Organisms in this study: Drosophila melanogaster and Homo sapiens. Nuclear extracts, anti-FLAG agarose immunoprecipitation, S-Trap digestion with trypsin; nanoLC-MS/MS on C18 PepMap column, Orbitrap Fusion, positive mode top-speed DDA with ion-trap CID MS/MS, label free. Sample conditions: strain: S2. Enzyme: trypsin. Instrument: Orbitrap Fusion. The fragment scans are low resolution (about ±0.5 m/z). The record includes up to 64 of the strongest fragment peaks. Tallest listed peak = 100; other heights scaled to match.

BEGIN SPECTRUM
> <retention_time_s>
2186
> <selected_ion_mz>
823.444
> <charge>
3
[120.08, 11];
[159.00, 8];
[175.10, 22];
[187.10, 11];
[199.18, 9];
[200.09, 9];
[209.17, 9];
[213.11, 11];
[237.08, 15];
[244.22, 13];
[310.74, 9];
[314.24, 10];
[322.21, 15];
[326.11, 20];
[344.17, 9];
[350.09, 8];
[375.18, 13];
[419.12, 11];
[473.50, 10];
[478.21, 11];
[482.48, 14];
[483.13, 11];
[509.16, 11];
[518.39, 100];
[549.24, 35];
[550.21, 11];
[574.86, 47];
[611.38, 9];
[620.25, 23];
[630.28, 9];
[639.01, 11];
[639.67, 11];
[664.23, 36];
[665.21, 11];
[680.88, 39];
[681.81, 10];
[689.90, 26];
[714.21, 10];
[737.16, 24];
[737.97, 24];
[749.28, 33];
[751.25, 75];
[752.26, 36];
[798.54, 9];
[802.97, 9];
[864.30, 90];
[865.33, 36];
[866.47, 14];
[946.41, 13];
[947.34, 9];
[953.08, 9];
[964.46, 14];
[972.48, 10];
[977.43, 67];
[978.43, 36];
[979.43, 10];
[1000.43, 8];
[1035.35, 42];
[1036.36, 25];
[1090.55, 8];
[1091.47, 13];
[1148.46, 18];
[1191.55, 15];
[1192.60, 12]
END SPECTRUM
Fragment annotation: 518.39 (b10²⁺) | 864.30 (y7) | 751.25 (y6) | 977.43 (y8) | 574.86 (b11²⁺) | 1035.35 (b10) | 680.88 (b13-H2O²⁺) | 664.23 (y5) | 978.43 (y8 iso1) | 865.33 (y7 iso1) | 752.26 (y6 iso1) | 549.24 (y4 or b5) | 749.28 (b7) | 689.90 (b13²⁺) | 1036.36 (b10 iso1) | 620.25 (b6) | 175.10 (y1) | 1148.46 (b11) | 322.21 (y2 or a3) | 1191.55 (y10) | 237.08 (b2) | 964.46 (b9) | 375.18 (b7²⁺) | 946.41 (b9-H2O) | 1192.60 (y10 iso1) | 120.08 (imm. F) | 665.21 (y5 iso1) | 478.21 (b4) | 802.97 (b15²⁺) | 630.28 (b12-H2O²⁺) | 310.74 (b6²⁺) | 1090.55 (y9) | 350.09 (b3)
Peptide: HVLQAAESQAIETLLISDNLFR
Conf.: 0.99
Modifications: none
Formula: C109H178N30O35
Calculated mass: 2467.3071 Da
Cleavages seen: 15 of 21
Species: Drosophila melanogaster
Observed mass: 2467.310 Da
Order taken from the database: H1-V2, S8-Q9, D18-F21